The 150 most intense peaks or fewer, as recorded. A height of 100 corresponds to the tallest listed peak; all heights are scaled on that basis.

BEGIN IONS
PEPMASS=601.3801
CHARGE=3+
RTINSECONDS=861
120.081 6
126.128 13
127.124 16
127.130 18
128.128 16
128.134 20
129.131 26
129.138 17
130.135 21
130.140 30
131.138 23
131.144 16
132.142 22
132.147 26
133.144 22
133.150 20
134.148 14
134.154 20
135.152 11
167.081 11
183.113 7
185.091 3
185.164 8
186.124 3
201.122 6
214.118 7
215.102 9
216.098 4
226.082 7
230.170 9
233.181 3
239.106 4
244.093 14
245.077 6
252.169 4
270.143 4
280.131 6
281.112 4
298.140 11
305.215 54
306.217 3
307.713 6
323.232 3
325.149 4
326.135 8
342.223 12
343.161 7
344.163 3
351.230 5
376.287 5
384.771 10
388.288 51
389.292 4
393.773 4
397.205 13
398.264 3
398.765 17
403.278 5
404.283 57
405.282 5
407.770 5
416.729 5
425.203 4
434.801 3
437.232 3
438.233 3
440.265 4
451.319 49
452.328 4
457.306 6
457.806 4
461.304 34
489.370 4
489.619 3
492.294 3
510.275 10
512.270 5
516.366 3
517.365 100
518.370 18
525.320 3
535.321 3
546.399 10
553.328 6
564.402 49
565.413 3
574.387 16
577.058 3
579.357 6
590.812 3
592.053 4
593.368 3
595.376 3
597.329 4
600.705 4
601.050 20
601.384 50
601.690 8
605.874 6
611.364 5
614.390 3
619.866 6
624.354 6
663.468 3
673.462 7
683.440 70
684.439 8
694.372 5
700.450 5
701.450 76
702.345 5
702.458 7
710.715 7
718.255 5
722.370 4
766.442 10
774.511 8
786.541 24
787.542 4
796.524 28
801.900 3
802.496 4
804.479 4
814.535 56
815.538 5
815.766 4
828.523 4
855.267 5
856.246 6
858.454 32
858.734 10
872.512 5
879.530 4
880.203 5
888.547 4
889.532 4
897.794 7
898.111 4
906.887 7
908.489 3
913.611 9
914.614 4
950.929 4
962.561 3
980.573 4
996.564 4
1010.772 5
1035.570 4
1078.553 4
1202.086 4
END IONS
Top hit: (tmtpro)-VLPSIVN(-nh3)EVLK(tmtpro) (favoured)
Measured neutral mass: 1801.118 Da
Ion assignments:
mz,ion
517.365,b2
701.450,b4
683.440,b4-18
404.283,b1
814.535,b5
305.215,tag ion
601.384,p^3
451.319,y1
564.402,y2
130.140,reporter ion
796.524,b5-18
132.147,reporter ion
129.131,reporter ion
786.541,a5
131.138,reporter ion
132.142,reporter ion
133.144,reporter ion
130.135,reporter ion
128.134,reporter ion
134.154,reporter ion
133.150,reporter ion
518.370,b2 iso1
127.130,reporter ion
129.138,reporter ion
128.128,reporter ion
131.144,reporter ion
127.124,reporter ion
134.148,reporter ion
126.128,reporter ion
397.205,internal-SIVN(-nh3)
135.152,reporter ion
167.081,internal-PS-18
913.611,b6
326.135,internal-VN(-nh3)E
684.439,b4-18 iso1
702.458,b4 iso1
183.113,internal-SI-18
201.122,internal-SI
815.538,b5 iso1
376.287,a1
787.542,a5 iso1
489.370,a2
425.203,internal-VN(-nh3)EV
889.532,y5
914.614,b6 iso1
663.468,y3
595.376,p-18^3
306.217,tag ion iso1
185.091,internal-PS

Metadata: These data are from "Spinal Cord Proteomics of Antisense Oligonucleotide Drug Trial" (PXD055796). Sample species: Homo sapiens. Experimental condition: run type: fraction series; material: spinal cord tissue; extract: high-pH reversed-phase peptide fraction; fraction: 28. Enzyme: trypsin. How were the spectra acquired? On Orbitrap Astral, using HCD.